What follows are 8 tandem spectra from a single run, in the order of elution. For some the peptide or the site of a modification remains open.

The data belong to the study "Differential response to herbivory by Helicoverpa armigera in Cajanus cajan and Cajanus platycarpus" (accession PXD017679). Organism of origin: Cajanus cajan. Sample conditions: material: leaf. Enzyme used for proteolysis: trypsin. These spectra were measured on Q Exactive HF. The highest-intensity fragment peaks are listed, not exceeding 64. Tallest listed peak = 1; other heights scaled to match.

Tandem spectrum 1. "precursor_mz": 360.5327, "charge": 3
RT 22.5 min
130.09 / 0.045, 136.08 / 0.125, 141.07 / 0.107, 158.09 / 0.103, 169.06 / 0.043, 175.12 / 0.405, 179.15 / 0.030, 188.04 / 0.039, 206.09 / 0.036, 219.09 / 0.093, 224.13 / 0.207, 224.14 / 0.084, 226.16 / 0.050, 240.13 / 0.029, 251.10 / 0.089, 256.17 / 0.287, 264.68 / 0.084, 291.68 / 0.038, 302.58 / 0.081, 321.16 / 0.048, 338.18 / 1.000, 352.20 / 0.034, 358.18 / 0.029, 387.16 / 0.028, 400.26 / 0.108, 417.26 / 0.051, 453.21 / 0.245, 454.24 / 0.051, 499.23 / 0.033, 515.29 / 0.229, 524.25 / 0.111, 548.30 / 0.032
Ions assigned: y1 = 175.12, y2 = 338.18, y3 = 453.21, y4 = 524.25, y1-NH3 = 158.09, y2-NH3 = 321.16, imm(Y) = 136.08
Interpretation: KKEGLADYR
Match probability: 85%
Monoisotopic mass: 1078.5771 Da | From protein: Aspartyl/glutamyl-tRNA(Asn/Gln) amidotransferase subunit B (KK1_016005, A0A151T3D2) | Location: 146-154 | Order not shown by the fragments: K1-L5

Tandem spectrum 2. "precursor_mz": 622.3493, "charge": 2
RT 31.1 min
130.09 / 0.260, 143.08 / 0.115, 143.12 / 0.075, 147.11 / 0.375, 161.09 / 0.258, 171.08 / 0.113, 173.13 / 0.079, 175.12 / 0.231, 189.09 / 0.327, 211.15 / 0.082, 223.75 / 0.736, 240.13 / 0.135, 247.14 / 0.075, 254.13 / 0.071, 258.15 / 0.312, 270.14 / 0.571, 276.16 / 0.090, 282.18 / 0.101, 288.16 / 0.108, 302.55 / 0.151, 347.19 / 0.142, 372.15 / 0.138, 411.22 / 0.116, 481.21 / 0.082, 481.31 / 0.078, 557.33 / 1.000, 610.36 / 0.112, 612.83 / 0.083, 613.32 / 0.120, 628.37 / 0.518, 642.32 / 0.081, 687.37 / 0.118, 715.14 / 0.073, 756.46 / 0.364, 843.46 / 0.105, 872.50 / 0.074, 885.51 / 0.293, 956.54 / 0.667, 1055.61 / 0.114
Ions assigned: nothing assigned
Interpretation: no peptide assigned

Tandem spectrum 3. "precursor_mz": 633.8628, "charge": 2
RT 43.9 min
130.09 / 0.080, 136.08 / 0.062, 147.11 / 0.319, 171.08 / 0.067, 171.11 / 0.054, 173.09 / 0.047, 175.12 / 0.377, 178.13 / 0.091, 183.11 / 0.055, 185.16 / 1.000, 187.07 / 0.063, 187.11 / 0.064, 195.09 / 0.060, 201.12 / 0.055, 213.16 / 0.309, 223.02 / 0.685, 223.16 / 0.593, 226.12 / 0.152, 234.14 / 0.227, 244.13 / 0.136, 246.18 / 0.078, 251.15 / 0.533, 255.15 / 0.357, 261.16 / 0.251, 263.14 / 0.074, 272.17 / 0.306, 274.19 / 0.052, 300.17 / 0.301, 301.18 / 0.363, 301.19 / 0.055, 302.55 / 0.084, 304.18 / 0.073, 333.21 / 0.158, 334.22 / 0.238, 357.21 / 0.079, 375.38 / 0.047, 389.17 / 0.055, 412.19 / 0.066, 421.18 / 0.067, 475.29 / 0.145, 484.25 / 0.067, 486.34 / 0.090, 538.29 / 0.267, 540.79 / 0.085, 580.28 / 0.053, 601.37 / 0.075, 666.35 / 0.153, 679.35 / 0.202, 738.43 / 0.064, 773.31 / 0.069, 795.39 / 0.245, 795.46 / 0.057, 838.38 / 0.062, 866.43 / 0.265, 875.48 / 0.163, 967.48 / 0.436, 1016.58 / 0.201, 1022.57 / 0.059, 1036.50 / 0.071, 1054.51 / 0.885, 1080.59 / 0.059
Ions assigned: y1 = 147.11, y2 = 261.16, y4 = 475.29, y10 = 1016.58, b2 = 251.15, b6 = 580.28, b7 = 679.35, y1-NH3 = 130.09, y2-NH3 = 244.13, y3-NH3 = 357.21, b3-H2O = 304.18, b9-H2O = 875.48, a2 = 223.16
Interpretation: HLANSGVLTINK
Match probability: 90%
Monoisotopic mass: 1265.7092 Da | From protein: D-alanine--D-alanine ligase (KK1_010929, A0A151TX50) | Location: 727-738 | Order not shown by the fragments: H1-L2, A3-G6, T9-I10

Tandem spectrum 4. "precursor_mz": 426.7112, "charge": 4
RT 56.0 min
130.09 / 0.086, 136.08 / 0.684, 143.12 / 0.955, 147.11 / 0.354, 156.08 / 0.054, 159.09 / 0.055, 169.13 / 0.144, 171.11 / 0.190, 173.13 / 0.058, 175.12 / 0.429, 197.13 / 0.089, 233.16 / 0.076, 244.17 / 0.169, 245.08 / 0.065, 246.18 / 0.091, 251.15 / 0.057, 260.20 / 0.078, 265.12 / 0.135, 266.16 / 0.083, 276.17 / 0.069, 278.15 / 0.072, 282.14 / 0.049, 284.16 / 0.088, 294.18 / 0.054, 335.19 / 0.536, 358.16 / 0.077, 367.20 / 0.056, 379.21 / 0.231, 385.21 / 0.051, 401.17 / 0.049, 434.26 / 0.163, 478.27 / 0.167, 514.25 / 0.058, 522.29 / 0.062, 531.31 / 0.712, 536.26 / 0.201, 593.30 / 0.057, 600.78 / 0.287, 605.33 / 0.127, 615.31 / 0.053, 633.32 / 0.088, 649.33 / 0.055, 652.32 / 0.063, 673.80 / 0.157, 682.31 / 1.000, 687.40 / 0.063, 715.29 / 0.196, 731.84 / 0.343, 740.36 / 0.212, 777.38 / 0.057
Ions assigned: y1 = 147.11, y3 = 335.19, y4 = 434.26, y5 = 531.31, y5++ = 266.16, y13++ = 682.31, y1-NH3 = 130.09, y3-H2O++ = 159.09, y13-NH3++ = 673.80, internal PVS = 284.16, internal PVST = 385.21
Interpretation: LINGVTGDEC(+57.02)NPVSTK
Match probability: 85%
Monoisotopic mass: 1702.8196 Da | From protein: Phospholipase C 3 (KK1_008717, A0A151TRC4) | Location: 59-74 | Order not shown by the fragments: L1-N3, G4-N11, S14-T15

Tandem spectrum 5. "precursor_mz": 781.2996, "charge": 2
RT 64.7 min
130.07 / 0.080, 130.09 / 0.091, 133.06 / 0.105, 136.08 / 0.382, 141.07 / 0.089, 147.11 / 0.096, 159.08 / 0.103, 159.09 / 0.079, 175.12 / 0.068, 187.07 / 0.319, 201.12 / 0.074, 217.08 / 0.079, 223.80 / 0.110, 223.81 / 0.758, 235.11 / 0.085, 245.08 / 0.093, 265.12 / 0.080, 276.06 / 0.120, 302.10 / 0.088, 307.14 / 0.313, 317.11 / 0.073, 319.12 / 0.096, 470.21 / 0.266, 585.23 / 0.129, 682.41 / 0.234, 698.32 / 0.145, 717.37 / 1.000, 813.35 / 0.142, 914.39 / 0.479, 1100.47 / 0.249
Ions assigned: nothing assigned
Interpretation: none found

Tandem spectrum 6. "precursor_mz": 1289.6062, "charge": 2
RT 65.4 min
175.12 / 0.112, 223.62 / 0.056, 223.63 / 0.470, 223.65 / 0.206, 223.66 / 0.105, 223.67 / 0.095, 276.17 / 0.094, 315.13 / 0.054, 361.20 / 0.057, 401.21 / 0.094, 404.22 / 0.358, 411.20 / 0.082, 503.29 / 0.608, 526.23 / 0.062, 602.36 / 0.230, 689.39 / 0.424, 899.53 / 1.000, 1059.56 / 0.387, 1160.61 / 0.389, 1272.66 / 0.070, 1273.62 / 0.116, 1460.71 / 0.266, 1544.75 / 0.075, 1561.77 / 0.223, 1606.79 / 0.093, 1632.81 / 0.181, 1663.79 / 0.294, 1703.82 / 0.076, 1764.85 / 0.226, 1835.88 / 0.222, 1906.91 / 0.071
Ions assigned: nothing assigned
Interpretation: no confident match

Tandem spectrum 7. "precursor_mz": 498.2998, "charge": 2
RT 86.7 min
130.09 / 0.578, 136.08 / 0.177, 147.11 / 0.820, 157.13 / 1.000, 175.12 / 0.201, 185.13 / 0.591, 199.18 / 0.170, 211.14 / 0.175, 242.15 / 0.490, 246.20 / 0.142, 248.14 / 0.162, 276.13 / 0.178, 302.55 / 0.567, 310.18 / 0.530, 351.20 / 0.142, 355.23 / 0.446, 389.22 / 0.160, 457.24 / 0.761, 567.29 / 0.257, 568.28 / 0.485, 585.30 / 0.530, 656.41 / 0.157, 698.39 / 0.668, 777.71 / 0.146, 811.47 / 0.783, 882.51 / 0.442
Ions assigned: nothing assigned
Interpretation: no reliable match

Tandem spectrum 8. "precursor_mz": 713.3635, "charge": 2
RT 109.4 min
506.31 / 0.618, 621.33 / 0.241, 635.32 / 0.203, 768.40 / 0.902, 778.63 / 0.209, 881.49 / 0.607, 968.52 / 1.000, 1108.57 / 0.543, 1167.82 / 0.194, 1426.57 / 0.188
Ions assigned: y4 = 506.31, y5 = 621.33, y6 = 768.40, y7 = 881.49, y8 = 968.52, y11++ = 635.32, y10-CH4SO = 1108.57
Interpretation: VGPGM(+15.99)SLFDAIFR
Match probability: 98%
Monoisotopic mass: 1424.7122 Da | From protein: 4-alpha-glucanotransferase (KK1_008544, A0A151TQK3) | Location: 386-398 | Order not shown by the fragments: V1-G2, P3-M5, A10-R13